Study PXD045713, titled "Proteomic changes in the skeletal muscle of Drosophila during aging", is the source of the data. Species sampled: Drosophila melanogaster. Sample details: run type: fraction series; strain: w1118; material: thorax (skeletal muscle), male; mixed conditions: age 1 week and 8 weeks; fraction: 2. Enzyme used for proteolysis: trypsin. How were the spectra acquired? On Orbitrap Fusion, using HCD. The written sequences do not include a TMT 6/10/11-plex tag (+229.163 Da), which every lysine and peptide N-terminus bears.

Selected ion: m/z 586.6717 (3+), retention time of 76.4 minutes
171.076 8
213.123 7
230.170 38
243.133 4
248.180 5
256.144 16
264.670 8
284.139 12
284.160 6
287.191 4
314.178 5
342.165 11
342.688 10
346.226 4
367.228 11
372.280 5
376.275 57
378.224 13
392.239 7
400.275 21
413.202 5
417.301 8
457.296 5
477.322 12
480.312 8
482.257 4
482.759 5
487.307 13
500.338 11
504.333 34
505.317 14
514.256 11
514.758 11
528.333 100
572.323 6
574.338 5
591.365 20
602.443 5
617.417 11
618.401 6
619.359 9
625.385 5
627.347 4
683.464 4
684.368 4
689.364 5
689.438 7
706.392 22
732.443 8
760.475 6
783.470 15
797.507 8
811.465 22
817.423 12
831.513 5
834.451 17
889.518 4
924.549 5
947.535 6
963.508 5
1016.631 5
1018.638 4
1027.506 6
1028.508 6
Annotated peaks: intact tag = 230.170, PW-CO internal = 256.144, PW internal = 284.139, b1 = 287.191, a2 = 372.280, y1 = 376.275, b2 = 400.275, y2 = 477.322, a3 = 500.338, b3 = 528.333, y3-NH3 = 574.338, y3 = 591.365, b4 = 625.385, y4-NH3 = 689.364, y4 = 706.392, a5 = 783.470, b5 = 811.465, y5-NH3 = 817.423, y5 = 834.451, b6 = 924.549, y6 = 947.535
Assignment: GLQPWLQDNTK - 99%
Monoisotopic mass: 1756.9878 Da | Precursor error: +3.1 ppm | Bonds covered: 10 of 10 | From protein: LD11139p (Dmel\CG11069, Q8MRJ2) | Observed mass: 1756.993 Da
Apparently also in the isolation window: HLM[+15.9949]GVEDLLQK, 3+, precursor 586.34. Ions: b2 = 480.312, y2 = 504.333, y3 = 617.417, b3 = 627.347, b4 = 684.368, b7 = 1027.506